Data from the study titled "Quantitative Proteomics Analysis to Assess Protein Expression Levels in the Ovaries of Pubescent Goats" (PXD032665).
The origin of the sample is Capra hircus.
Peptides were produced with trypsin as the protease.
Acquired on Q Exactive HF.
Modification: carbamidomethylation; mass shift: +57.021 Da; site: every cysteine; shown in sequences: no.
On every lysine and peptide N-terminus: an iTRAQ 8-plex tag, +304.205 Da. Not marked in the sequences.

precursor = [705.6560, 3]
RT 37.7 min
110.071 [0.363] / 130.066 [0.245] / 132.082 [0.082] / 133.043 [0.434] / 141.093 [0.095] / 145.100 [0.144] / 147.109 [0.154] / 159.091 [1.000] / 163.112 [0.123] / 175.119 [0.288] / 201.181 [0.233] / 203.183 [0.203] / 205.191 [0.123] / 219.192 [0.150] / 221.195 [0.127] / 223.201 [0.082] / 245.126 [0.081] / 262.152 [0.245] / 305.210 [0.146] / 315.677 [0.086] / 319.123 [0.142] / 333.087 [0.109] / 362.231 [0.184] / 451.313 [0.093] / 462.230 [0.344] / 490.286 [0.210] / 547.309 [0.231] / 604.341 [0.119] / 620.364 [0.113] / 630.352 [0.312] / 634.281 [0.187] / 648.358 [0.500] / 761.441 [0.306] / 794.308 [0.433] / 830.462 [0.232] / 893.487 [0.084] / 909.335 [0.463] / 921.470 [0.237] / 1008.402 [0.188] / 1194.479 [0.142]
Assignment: GQGTICWVDCGDAESR
ID confidence: 0.99
Molecular formula: C79[13C]7H135N26[15N]O31S2 | Calculated mass: 2113.9464 Da | Mass error: -0.1 ppm | Cleavages seen: 13 of 15
Interpreted peaks: {"C(cam) immonium": 133.04, "W immonium": 159.09, "y1": 175.12, "y2-NH3": 245.13, "y2": 262.15, "cleaved tag": 305.21, "int. DCG": 333.09, "b1": 362.23, "y4": 462.23, "b2": 490.29, "b3": 547.31, "a4": 620.36, "b4-H2O": 630.35, "y6": 634.28, "b4": 648.36, "b5": 761.44, "y7": 794.31, "y8": 909.34, "b6": 921.47, "y9": 1008.40, "y10": 1194.48}